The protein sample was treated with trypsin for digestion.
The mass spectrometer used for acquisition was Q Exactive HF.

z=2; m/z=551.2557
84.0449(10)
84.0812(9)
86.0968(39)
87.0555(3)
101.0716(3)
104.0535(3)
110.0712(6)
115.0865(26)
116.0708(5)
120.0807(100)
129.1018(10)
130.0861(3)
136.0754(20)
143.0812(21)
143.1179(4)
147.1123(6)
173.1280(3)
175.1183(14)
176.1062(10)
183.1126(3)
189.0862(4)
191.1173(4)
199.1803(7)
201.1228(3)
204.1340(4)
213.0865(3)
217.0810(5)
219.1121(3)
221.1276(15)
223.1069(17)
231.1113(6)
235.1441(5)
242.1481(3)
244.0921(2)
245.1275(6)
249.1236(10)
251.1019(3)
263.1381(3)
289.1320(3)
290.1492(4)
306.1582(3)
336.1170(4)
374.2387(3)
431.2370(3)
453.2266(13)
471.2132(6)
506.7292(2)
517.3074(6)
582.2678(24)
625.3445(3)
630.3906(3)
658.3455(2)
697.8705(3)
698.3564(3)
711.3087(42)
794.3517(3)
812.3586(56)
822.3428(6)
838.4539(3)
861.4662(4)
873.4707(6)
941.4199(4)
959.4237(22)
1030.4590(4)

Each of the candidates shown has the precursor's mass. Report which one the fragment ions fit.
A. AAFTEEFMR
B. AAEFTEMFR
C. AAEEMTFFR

A fits best. Series b and y, matched ions: 10 for A, 6 for B and 4 for C.

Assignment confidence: near certain
Ions assigned: 84.04 [E-H2O immonium] | 104.05 [M immonium] | 115.09 [a2+] | 120.08 [F immonium] | 143.08 [b2+] | 175.12 [y1+] | 191.12 [AF-CO internal] | 219.11 [AF internal] | 221.13 [FT-CO internal] | 231.11 [FT-H2O internal] | 249.12 [FT internal] | 289.13 [y2-NH3+] | 290.15 [b3+] | 306.16 [y2+] | 453.23 [y3+] | 471.21 [y7-H2O++] | 506.73 [y8-H2O++] | 582.27 [y4+] | 711.31 [y5+] | 794.35 [y6-H2O+] | 812.36 [y6+] | 941.42 [y7-H2O+] | 959.42 [y7+] | 1030.46 [y8+]